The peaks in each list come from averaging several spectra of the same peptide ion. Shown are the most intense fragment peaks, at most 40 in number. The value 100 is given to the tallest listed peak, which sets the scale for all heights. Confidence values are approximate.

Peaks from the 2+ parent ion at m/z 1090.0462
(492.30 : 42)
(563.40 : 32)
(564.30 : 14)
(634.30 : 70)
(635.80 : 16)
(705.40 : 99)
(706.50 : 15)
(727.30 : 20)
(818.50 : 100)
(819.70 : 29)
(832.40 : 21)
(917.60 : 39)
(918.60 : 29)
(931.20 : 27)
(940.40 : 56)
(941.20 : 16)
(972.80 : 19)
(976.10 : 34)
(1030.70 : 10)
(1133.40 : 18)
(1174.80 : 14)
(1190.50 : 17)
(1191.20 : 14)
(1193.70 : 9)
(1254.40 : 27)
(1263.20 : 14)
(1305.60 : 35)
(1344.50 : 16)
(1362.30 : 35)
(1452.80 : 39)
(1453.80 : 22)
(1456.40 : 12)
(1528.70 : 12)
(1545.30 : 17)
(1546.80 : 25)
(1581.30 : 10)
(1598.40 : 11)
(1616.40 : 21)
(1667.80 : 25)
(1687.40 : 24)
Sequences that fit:
  LDAPDSQFDC[+57.0215]LVLAAAGLFR, probability 99%
PTMs: carbamidomethylation on C10
Elemental formula: C97H151N25O30S
Theoretical neutral mass: 2178.0779 Da
Matched intensity: 66%
Backbone bonds with an ion: 13 of 19
Organism: Schizosaccharomyces pombe
Order not shown by the fragments: L1-D2, P4-D5, S6-Q7, G17-R20
Annotated peaks: [(492.30, "y(4)"), (563.40, "y(5)"), (634.30, "y(6)"), (705.40, "y(7)"), (818.50, "y(8)"), (917.60, "y(9)"), (1030.70, "y(10)"), (1190.50, "y(11)"), (1305.60, "y(12)"), (1452.80, "y(13)"), (1667.80, "y(15)"), (940.40, "y(17)^2+"), (976.10, "y(18)^2+"), (727.30, "b(7)"), (1344.50, "b(12)-NH3"), (1528.70, "b(14)-NH3"), (564.30, "y(5) M+1"), (706.50, "y(7) M+1"), (918.60, "y(9) M+1"), (1453.80, "y(13) M+1")]

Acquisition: Taxon: Schizosaccharomyces pombe. The method of fragmentation was CID. Fragment masses are of low resolution, good to about 0.5 m/z.